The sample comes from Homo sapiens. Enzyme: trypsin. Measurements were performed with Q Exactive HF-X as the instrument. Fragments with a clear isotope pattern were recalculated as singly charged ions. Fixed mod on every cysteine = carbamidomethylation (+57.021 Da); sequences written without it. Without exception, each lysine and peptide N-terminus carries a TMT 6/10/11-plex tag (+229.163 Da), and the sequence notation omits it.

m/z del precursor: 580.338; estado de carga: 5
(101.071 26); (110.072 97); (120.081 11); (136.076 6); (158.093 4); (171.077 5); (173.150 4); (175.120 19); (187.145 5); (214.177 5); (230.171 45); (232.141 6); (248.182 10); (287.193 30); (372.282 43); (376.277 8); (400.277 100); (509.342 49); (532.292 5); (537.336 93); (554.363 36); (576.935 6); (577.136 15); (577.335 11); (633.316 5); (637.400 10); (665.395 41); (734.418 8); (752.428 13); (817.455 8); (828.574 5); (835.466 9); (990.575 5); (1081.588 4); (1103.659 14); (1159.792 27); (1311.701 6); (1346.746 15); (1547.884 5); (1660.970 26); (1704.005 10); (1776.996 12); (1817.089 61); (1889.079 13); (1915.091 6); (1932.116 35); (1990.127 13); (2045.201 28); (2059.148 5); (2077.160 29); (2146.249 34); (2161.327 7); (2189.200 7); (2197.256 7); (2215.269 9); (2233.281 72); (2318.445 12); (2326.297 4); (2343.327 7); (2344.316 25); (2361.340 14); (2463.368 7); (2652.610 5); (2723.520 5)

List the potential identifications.
GIHQSTIDLKNELKQCIGR
Estimated probability: 99%
Close rivals: none close

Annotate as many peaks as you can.
101.071 immonium Q, 110.072 immonium H, 158.093 y_1-17, 175.120 y_1, 230.171 intact tag, 232.141 y_2, 287.193 b_1, 372.282 a_2, 400.277 b_2, 509.342 a_3, 532.292 b_8-18^2+, 537.336 b_3, 576.935 parent-17^5+, 577.136 parent-17^5+ isotope, 577.335 parent-17^5+ 2nd isotope, 633.316 y_5, 637.400 a_4, 665.395 b_4, 734.418 b_5-18, 752.428 b_5, 835.466 b_6-18, 990.575 y_6, 1081.588 b_8, 1103.659 y_7, 1346.746 y_9, 1704.005 y_10, 1776.996 b_12-18, 1817.089 y_11, 1915.091 y_12-17, 1932.116 y_12, 2045.201 y_13, 2146.249 y_14, 2215.269 y_15-18, 2233.281 y_15, 2343.327 y_16-18, 2344.316 y_16-17, 2361.340 y_16